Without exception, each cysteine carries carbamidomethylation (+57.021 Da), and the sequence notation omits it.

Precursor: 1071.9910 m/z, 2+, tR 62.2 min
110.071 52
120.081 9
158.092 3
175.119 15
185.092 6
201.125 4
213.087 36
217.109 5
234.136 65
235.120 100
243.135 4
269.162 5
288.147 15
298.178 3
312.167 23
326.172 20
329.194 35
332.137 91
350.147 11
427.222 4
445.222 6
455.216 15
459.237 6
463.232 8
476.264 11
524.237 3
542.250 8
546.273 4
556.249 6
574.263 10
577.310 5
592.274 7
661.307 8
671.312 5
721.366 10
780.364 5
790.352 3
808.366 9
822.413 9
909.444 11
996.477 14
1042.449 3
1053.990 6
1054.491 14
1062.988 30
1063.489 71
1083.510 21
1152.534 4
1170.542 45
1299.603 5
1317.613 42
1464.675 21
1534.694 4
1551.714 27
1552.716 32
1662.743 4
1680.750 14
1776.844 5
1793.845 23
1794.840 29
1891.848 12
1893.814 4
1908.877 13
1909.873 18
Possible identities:
#1 HPDLESFFSSSSTGSTFPGR | 99%
Modifications: none
Molecular formula: C94H135N25O33
Error: +0.9 ppm
Cleavages seen: 16 of 19
Protein match: Fibrinogen alpha chain (FGA, A0A6J2DLB9)
Protein positions: 524-543
Neutral mass: 2141.967 Da
Residues the ladder does not order: H1-P2, G14-S15, P18-G19
Explained peaks: 110.071 = immonium H, 120.081 = immonium F, 158.092 = y1-17, 175.119 = y1, 185.092 = PD-28 internal, 213.087 = PD internal, 217.109 = b2-18, 235.120 = b2, 243.135 = LE internal, 312.167 = y3-17, 326.172 = PDL internal, 329.194 = y3, 332.137 = b3-18, 350.147 = b3, 445.222 = b4-18, 455.216 = PDLE internal, 459.237 = y4-17, 463.232 = b4, 476.264 = y4, 542.250 = PDLES internal, 574.263 = b10(2+), 577.310 = y5, 592.274 = b5, 721.366 = y7, 808.366 = b7-18, 822.413 = y8, 909.444 = y9, 996.477 = y10, 1062.988 = parent-18(2+), 1063.489 = parent-17(2+), 1083.510 = y11, 1152.534 = y12-18, 1170.542 = y12, 1299.603 = y13-18, 1317.613 = y13, 1464.675 = y14, 1534.694 = y15-17, 1551.714 = y15, 1552.716 = y15 M+1, 1662.743 = y16-18, 1680.750 = y16, 1793.845 = y17, 1794.840 = y17 M+1, 1891.848 = y18-17, 1908.877 = y18, 1909.873 = y18 M+1

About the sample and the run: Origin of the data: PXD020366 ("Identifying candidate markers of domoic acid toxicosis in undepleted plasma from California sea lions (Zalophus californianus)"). This one is from Zalophus californianus. Recorded for this sample: material: plasma, undepleted. The protein sample was treated with trypsin for digestion. The instrument used was Orbitrap Fusion Lumos.